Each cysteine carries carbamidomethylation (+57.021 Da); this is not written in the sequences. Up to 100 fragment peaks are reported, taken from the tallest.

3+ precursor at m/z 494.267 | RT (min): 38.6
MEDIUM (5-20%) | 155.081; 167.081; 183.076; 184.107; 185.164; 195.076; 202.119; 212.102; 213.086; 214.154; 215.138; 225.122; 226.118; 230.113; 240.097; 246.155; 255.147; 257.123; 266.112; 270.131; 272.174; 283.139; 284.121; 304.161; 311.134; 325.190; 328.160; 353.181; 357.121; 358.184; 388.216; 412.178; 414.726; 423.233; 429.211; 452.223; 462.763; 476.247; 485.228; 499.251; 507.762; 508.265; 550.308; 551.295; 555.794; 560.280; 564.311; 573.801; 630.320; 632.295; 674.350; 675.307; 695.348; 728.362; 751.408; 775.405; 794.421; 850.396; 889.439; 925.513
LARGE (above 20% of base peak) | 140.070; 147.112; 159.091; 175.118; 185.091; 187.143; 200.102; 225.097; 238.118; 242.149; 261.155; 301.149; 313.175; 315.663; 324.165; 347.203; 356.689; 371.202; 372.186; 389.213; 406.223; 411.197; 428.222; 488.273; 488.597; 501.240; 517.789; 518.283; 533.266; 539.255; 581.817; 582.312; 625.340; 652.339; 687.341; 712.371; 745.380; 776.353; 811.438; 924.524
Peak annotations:
* 712.371 = y6
* 539.255 = b5-H2O
* 811.438 = y7
* 582.312 = y10-NH3++
* 518.283 = y9-NH3++
* 356.689 = y6++
* 625.340 = y5
* 406.223 = y7++
* 324.165 = int(VSH)
* 652.339 = b6-H2O
* 517.789 = y9-H2O++
* 389.213 = y3
* 200.102 = int(AQ)
* 261.155 = y2
* 242.149 = int(QI)
* 411.197 = b4-H2O
* 313.175 = y5++
* 371.202 = y3-H2O
* 372.186 = y3-NH3
* 301.149 = b3
* 924.524 = y8
* 225.097 = int(SH)
* 581.817 = y10-H2O++
* 147.112 = y1
* 283.139 = b3-H2O
* 212.102 = b2-H2O
* 462.763 = y8++
* 214.154 = int(QI-CO)
* 452.223 = int(SHVQ)
* 328.160 = int(AQQ)
* 412.178 = b4-NH3
* 213.086 = b2-NH3
* 429.211 = b4
* 257.123 = int(QQ)
* 202.119 = a2
* 423.233 = int(VSHV)
* 230.113 = b2
* 284.121 = b3-NH3
* 794.421 = y7-NH3
* 695.348 = y6-NH3
* 751.408 = b7-H2O
Possible identities:
#1 QTAQQIVSHVQNK | confident
Modified residues: none
Molecular formula: C62H105N21O21
Share of listed intensity explained: 46%
Backbone bonds with an ion: 10 of 12
Protein match: Constitutive coactivator of PPAR-gamma-like protein 1 (FAM120A, Q9NZB2)
Organism: Homo sapiens
Precursor neutral mass: 1479.779 Da
Order not shown by the fragments: Q1-T2, H9-V10

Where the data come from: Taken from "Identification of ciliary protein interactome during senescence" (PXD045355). Sample species: Homo sapiens. The study asks how the ciliary protein FBF1 moves from the ciliary base to the nucleus during senescence in stressed renal epithelial cells. BirA-based proximity labelling with FBF1 as bait (compared with BirA alone) was done in unirradiated cells and 10 days after ionizing radiation. APEX2 proximity labelling with CENEXIN1 (ODF2) as bait (compared with APEX2 alone) identified further interactors. Enzymatic digestion was performed using trypsin. The instrument used was Q Exactive.